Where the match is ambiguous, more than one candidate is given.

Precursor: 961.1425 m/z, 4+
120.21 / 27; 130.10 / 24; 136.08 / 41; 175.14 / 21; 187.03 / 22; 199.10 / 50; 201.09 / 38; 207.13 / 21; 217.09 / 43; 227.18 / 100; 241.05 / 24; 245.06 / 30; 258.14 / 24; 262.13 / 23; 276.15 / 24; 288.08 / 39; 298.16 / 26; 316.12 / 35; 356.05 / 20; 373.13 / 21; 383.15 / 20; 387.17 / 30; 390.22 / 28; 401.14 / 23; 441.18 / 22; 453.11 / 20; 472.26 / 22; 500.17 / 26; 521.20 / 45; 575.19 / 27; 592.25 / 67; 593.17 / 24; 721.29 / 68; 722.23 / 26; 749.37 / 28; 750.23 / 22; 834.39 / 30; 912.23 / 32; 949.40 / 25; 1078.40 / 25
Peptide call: unknown

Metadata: In terms of species, the sample is from Mus musculus. The sample: material: endothelial cells; extract: phosphopeptide enrichment, TiO2. Mass spectrometer used: Orbitrap Fusion Lumos. Low-resolution MS/MS; allow 0.5 m/z on fragment masses.